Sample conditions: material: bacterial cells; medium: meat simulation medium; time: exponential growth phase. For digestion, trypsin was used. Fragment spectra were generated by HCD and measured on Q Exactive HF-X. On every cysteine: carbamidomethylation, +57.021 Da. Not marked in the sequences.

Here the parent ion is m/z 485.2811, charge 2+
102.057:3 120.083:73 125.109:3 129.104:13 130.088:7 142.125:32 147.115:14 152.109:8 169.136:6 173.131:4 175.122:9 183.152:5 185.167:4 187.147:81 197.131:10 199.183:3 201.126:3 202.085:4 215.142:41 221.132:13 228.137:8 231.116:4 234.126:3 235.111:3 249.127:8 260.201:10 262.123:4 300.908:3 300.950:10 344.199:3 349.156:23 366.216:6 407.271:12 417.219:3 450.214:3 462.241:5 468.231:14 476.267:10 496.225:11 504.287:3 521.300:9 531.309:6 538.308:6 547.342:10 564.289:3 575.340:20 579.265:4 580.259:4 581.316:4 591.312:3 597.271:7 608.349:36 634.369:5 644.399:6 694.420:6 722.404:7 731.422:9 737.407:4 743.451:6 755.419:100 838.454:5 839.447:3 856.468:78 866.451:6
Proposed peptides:
1. ITFSNFLK | 99%
Mods: none
Monoisotopic mass: 968.5331 Da
Mass error: +15.0 ppm
Cleavages seen: 6 of 7
Residues the ladder does not order: S4-N5
Peaks accounted for: 120.083: Imm-F; 129.104: y1-H2O+; 130.088: y1-NH3+; 147.115: y1+; 187.147: a2+; 197.131: b2-H2O+; 202.085: internal-SN; 215.142: b2+; 221.132: internal-TF-CO; 231.116: internal-TF-H2O; 234.126: internal-NF-CO; 235.111: internal-FS; 249.127: internal-TF; 260.201: y2+; 262.123: internal-NF; 344.199: b3-H2O+; 349.156: internal-FSN; 407.271: y3+; 462.241: internal-SNFL; 496.225: internal-FSNF; 504.287: y4-NH3+; 608.349: y5+; 737.407: y6-H2O+; 755.419: y6+; 838.454: y7-H2O+; 839.447: y7-NH3+; 856.468: y7+